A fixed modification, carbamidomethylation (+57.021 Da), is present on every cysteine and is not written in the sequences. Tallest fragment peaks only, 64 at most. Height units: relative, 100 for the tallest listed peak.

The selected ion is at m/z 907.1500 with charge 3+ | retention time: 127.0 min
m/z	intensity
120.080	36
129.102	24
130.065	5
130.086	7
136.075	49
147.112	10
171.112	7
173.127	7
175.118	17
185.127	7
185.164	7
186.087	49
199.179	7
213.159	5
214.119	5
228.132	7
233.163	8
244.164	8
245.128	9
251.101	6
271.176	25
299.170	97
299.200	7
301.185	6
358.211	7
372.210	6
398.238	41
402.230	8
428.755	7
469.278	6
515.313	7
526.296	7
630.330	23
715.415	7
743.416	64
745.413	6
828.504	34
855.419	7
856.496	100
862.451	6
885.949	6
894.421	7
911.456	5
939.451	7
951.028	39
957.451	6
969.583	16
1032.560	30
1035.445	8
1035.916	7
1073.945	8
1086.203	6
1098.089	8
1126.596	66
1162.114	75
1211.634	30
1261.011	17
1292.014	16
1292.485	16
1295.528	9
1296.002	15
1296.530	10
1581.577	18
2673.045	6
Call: [Acetyl]-AALVAGMYPNLVHVDRENLVLTGPK
Probability correct: 0.90
Formula: C122H199N33O35S; Mass error: -9.0 ppm; Explained intensity: 32%; From protein: 3'-5' RNA helicase YTHDC2 (YTHDC2, Q9H6S0); Position in protein: 973-997
Peak labels: {"y1": 147.11, "y2": 244.16, "y3": 301.19, "y4": 402.23, "y5": 515.31, "y17++": 951.03, "y18++": 1032.56, "y19++": 1098.09, "y20++": 1126.60, "y21++": 1162.11, "y22++": 1211.63, "y1-H2O": 129.10, "y1-NH3": 130.09, "int. VAG": 228.13, "immonium Y": 136.08}

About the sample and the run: This one is from Homo sapiens. The sample: run type: fraction series; strain: HEK293; material: cells; dose: 1 mg peptide; fraction: 03. The peptides result from digestion with trypsin. The method of fragmentation was HCD.